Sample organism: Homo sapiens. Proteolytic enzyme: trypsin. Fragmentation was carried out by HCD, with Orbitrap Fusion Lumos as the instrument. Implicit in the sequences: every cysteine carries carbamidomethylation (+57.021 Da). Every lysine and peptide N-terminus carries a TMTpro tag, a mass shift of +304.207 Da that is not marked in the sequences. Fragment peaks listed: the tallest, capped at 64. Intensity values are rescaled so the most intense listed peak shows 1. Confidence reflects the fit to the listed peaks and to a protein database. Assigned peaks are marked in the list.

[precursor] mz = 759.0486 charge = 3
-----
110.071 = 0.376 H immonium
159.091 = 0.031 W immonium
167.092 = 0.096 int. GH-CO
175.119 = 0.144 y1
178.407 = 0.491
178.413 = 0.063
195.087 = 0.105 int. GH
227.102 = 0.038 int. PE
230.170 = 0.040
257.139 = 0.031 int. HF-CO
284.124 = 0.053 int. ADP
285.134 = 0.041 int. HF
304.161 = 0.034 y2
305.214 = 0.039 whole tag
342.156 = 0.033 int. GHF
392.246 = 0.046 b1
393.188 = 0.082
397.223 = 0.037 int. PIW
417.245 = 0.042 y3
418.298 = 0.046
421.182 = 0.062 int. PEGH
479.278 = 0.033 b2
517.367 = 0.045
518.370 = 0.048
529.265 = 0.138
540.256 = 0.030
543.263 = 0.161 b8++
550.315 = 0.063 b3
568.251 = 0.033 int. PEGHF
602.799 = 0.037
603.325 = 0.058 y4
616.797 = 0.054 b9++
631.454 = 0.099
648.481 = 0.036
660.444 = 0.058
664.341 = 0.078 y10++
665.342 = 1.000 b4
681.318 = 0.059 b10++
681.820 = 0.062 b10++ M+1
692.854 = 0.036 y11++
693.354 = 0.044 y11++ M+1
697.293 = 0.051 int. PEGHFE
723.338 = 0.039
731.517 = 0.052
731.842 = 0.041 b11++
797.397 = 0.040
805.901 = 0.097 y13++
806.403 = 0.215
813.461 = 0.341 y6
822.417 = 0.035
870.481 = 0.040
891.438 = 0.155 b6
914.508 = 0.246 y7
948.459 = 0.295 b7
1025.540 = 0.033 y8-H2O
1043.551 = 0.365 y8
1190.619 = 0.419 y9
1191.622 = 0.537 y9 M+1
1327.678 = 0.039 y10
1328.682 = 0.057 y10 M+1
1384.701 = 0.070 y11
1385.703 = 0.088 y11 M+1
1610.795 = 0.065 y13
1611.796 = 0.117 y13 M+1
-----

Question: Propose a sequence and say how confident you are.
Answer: SSADPEGHFETPIWIER (0.99)

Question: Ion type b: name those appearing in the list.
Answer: b1, b2, b3, b4, b6, b7, b8, b9, b10 and b11.

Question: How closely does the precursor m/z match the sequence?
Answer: The calculated m/z comes out at 759.0487, for an error of -0.1 ppm.

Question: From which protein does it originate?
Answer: Neutral alpha-glucosidase AB (GANAB, Q14697), residues 875 to 891.